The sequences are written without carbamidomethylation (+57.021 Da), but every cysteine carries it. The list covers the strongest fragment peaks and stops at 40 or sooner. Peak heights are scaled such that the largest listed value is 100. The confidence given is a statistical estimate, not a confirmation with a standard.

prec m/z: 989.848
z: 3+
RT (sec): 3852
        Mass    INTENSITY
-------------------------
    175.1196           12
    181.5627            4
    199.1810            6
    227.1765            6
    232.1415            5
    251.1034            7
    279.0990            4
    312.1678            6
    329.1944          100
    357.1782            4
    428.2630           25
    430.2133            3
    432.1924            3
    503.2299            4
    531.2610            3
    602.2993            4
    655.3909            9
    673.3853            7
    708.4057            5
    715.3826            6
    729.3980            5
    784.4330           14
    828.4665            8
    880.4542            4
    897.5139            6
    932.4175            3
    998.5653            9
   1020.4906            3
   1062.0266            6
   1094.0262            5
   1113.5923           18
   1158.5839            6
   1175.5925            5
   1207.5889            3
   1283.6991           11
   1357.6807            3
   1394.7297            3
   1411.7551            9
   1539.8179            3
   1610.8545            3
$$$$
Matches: {"IIATCK(ac)VSNEQAAQQK(ac)DTIENIVPGR": "90%"}
Bond coverage: 17 of 25; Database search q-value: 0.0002; Protein: rRNA biogenesis protein RRP5 (RRP5, Q05022); Protein's organism: Saccharomyces cerevisiae
Identified fragments:
175.12,y1
232.14,y2
329.19,y3
428.26,y4
655.39,y6
784.43,y7
897.51,y8
998.57,y9
1113.59,y10
1283.70,y11
1411.76,y12
1539.82,y13
1610.85,y14
227.18,b2
729.40,b6
828.47,b7
1158.58,b10
1357.68,b12
312.17,y3-NH3
1394.73,y12-NH3
1062.03,y19-NH3++
199.18,a2
357.18,int. IEN
430.21,int. CK(ac)V
432.19,int. TCK(ac)
503.23,int. ATCK(ac)
531.26,int. TCK(ac)V

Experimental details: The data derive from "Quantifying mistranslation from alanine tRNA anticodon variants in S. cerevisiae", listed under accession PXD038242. Sample: Saccharomyces cerevisiae. Sample details: material: cells; medium: medium lacking leucine and uracil. The proteins underwent trypsin digestion. The fragmentation method was HCD, and the measurements were made on Orbitrap Eclipse.